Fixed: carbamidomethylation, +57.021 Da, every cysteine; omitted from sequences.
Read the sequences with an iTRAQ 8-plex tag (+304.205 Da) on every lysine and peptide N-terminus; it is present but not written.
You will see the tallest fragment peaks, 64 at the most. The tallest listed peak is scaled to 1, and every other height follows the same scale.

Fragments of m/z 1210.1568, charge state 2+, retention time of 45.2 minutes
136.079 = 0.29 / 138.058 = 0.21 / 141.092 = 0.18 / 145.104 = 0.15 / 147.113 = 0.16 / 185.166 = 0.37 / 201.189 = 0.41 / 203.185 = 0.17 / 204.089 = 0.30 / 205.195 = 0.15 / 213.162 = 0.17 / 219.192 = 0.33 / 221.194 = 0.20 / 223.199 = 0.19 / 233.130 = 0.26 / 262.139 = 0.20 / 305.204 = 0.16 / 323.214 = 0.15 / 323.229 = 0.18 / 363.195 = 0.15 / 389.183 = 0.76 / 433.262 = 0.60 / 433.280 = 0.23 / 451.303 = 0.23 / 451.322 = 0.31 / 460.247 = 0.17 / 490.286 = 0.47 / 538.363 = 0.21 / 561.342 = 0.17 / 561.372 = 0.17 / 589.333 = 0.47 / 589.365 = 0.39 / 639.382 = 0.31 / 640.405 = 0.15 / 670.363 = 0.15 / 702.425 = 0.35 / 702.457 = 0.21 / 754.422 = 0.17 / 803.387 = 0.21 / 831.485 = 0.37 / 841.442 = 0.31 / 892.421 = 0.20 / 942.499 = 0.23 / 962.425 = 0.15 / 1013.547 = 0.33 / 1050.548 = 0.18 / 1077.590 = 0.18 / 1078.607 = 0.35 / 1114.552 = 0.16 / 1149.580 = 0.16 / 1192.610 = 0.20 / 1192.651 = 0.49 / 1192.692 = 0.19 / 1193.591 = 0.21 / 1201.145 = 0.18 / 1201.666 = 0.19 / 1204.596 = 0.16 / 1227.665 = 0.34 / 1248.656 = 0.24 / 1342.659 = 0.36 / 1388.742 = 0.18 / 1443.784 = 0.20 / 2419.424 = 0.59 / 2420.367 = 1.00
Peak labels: 451.322 [y1], 490.286 [b2], 561.372 [a3], 589.365 [b3], 702.457 [b4], 754.422 [y4], 831.485 [b5], 841.442 [y5], 942.499 [y6], 1013.547 [y7], 1192.651 [b8], 1201.145 [precursor-H2O^2+], 1201.666 [precursor-NH3^2+], 1227.665 [y9]
Interpretation: QGVLEFVDITATSDTSK (99%)
Chemical formula: C92[13C]14H175N25[15N]2O36; Calculated mass: 2418.3103 Da; Share of listed intensity explained: 24%; Bonds covered: 10 of 16; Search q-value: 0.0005; Protein: Glutaredoxin-1 (GLRX, A0ABI7WSP4); Protein positions: 40-56; Protein's organism: Felis catus; Order taken from the database: Q1-G2, F6-D8, I9-T10, D14-S16

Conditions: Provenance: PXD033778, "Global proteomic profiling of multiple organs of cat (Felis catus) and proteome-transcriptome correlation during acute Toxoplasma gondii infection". The specimen is from Felis catus. The sample: time: 7 days post-infection. Digestion enzyme: trypsin. MS instrument: TripleTOF 5600.